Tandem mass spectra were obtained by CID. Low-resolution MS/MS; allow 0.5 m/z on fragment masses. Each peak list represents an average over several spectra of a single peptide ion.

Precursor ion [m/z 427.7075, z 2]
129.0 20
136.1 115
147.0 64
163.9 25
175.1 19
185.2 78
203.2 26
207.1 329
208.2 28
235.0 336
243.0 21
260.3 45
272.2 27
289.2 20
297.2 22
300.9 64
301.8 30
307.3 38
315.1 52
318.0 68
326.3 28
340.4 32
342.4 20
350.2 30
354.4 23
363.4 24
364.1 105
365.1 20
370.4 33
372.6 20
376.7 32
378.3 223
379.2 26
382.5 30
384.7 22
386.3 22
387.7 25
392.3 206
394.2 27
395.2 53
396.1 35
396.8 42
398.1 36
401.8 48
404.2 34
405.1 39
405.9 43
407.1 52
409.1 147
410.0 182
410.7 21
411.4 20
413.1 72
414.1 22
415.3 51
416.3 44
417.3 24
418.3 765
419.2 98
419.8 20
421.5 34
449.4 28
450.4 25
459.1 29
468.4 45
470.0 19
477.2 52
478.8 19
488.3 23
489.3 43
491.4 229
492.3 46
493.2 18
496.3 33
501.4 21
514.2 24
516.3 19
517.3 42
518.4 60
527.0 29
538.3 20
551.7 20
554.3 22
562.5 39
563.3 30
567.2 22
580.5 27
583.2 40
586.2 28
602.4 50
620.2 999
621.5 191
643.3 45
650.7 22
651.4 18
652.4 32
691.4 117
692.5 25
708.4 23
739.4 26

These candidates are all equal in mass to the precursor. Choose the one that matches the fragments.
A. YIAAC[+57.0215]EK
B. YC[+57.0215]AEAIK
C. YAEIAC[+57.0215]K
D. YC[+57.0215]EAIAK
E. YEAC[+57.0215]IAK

C, namely YAEIAC[+57.0215]K.

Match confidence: firm
Ions assigned:
m/z 147.0: y1
m/z 207.1: a2
m/z 235.0: b2
m/z 364.1: b3
m/z 365.1: b3 isotope
m/z 378.3: y3
m/z 379.2: y3 isotope
m/z 418.3: p-H2O^2
m/z 477.2: b4
m/z 491.4: y4
m/z 492.3: y4 isotope
m/z 620.2: y5
m/z 691.4: y6
m/z 692.5: y6 isotope
m/z 708.4: b6